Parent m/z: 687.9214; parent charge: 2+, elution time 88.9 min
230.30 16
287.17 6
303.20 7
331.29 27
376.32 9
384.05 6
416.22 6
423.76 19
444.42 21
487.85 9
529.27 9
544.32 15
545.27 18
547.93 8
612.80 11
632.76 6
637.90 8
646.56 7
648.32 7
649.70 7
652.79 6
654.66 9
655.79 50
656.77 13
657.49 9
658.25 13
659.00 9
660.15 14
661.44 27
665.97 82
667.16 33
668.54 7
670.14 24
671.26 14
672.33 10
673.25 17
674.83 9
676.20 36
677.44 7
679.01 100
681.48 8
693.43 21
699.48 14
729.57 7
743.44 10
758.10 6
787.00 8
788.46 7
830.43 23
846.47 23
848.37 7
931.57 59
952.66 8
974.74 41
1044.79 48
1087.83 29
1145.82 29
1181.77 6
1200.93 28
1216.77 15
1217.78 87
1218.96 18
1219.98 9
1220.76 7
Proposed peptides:
1. (tmt)-TITMK(ac)QLLR, probability 0.99
Elemental formula: C58[13C]4H112N15[15N]O16S
Mass error: +1.1 ppm
Share of listed intensity explained: 41%
Backbone bonds with an ion: 8 of 8
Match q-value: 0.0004
Protein: Branched-chain-amino-acid aminotransferase, mitochondrial (BCAT2, O15382)
Location: 317-325
Organism: Homo sapiens
Measured neutral mass: 1373.828 Da
Peak labels:
| m/z | ion |
|---|---|
| 303.20 | a1 |
| 331.29 | b1 |
| 444.42 | b2 |
| 487.85 | b6^2 |
| 529.27 | y4 |
| 545.27 | b3 |
| 676.20 | b4 |
| 679.01 | p-H2O^2 |
| 681.48 | y5-H2O |
| 699.48 | y5 |
| 830.43 | y6 |
| 846.47 | b5 |
| 931.57 | y7 |
| 974.74 | b6 |
| 1044.79 | y8 |
| 1087.83 | b7 |
| 1200.93 | b8 |

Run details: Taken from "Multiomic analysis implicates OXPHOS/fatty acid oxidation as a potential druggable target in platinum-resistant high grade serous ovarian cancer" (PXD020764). Species: Homo sapiens. Recorded for this sample: material: cells; health: high grade serous ovarian cancer; extract: acetyl-lysine peptide enrichment (acetylome); multiplexed conditions: cell line pairs (platinum-sensitive and resistant), carboplatin 8 h, 24 h or vehicle, plus bridge channel. Digested with trypsin. Recorded with CID fragmentation (instrument: Orbitrap Fusion). Fragment masses are of low resolution, good to about 0.5 m/z.